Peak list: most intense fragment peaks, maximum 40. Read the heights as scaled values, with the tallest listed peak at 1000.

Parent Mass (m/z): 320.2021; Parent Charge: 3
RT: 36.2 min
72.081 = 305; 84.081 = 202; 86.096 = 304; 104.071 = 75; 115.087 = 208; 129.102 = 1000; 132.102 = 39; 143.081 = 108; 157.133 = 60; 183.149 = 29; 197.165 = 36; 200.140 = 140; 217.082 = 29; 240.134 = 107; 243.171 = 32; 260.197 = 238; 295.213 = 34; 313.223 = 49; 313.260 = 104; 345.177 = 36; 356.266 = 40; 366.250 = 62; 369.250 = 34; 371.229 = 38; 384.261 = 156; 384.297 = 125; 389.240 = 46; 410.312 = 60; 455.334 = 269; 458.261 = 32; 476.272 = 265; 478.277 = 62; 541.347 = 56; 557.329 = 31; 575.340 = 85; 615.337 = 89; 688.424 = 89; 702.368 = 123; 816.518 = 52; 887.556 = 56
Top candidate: AAKLVSEKL
Match confidence: secure, 99%
Other candidates: none in contention
Mods: none; Chemical formula: C43H79N11O13; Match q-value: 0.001; Source protein: Myc proto-oncogene protein (MYC, P01106); Location: 156-164; Protein's organism: Homo sapiens; Order not shown by the fragments: none
Peaks accounted for:
y1	132.102
y2	260.197
y3	389.240
y4	476.272
y5	575.340
y6	688.424
y7	816.518
y8	887.556
b2	143.081
b4	384.261
y2-NH3	243.171
y3-H2O	371.229
y4-H2O	458.261
y5-H2O	557.329
b4-H2O	366.250
a2	115.087
a4	356.266
internal AK	200.140
internal SE	217.082
internal AKL	313.223
internal SEK	345.177
V immonium	72.081
K-NH3 immonium	84.081
L/I immonium	86.096

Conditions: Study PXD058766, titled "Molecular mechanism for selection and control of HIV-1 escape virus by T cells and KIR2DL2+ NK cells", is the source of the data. Species listed for the study: Homo sapiens and Human immunodeficiency virus 1. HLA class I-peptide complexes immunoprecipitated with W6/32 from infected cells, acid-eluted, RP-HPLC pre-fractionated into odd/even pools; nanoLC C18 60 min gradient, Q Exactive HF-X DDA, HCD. The sample: strain: CD4.221-C*12:02; material: B lymphoblastoid cells; treatment: HIV-1 NL4-3 PolV472A infection; genotype: virus Pol V472A mutant; time: 3 days post infection; extract: HLA class I peptides (W6/32 immunoprecipitation); fraction: even fraction pool. Undigested sample; no protease applied.